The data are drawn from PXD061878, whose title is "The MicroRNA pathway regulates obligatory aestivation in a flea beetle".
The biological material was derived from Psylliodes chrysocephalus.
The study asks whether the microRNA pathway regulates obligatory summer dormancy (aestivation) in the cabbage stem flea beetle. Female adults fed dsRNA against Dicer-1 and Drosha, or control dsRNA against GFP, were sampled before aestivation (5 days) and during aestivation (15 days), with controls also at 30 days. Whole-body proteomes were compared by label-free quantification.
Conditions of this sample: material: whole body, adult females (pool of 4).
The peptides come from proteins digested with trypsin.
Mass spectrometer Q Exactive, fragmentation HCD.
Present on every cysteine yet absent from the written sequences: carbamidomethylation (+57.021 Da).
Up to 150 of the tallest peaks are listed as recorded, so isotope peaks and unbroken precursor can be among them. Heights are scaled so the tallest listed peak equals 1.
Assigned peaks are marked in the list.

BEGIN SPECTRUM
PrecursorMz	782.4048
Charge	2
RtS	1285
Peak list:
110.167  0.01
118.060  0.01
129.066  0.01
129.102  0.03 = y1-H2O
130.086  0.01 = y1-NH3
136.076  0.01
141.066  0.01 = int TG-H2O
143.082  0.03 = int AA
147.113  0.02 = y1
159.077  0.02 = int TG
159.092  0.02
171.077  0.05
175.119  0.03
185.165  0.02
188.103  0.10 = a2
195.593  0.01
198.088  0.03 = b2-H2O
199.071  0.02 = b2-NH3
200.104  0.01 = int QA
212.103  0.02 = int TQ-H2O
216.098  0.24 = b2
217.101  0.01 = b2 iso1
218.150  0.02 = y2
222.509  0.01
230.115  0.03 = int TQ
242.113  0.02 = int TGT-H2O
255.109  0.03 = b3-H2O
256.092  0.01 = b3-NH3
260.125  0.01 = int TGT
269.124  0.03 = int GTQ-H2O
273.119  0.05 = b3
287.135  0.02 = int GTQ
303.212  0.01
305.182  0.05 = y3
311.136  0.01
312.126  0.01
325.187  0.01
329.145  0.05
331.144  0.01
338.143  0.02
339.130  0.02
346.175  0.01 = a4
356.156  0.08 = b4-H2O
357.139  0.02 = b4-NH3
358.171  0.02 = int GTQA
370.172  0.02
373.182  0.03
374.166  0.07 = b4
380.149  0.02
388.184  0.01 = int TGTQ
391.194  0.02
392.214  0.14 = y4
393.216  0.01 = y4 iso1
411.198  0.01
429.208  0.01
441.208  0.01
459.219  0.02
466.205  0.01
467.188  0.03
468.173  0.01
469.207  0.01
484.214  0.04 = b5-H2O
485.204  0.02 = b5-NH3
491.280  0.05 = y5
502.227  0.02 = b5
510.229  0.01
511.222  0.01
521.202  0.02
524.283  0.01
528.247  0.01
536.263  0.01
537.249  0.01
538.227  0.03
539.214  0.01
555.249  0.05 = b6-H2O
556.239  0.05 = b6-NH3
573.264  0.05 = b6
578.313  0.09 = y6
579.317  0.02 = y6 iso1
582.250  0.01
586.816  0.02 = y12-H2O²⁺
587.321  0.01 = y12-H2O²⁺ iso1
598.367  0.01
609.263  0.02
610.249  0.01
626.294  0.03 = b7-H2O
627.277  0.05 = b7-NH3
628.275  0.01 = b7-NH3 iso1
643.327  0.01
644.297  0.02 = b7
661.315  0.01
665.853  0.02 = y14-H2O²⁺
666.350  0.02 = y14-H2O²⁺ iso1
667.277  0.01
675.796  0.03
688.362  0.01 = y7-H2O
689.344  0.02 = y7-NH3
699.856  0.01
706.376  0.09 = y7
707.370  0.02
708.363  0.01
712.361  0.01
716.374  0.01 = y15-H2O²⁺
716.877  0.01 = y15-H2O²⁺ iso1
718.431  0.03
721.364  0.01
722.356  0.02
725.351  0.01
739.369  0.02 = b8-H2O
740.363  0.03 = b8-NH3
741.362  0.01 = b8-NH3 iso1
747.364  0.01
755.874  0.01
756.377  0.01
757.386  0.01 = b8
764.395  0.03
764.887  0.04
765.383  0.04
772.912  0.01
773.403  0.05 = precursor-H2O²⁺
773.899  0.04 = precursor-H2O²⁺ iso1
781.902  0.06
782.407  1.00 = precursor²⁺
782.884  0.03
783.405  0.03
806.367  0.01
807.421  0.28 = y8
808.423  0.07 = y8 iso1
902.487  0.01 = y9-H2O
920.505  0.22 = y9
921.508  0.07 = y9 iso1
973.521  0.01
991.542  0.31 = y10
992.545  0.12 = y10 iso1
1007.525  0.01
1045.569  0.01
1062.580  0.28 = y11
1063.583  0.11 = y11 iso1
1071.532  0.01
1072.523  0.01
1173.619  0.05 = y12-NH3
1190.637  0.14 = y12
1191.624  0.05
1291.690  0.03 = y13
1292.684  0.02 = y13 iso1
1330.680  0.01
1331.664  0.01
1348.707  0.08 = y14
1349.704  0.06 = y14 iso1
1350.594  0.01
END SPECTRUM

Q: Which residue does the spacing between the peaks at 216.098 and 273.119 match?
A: A residue mass of 57.021, that of glycine (G), matches the observed gap of 57.021.

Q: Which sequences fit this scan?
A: NTGTQAALTQSVSSAK [99%]

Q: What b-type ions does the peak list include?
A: b2, b3, b4, b5, b6, b7 and b8.

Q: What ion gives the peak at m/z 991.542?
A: At m/z 991.542: y10, corresponding to the last 10 residues (ALTQSVSSAK), charge 1+.

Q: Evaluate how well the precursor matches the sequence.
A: The calculated m/z comes out at 782.4023, for an error of +3.2 ppm.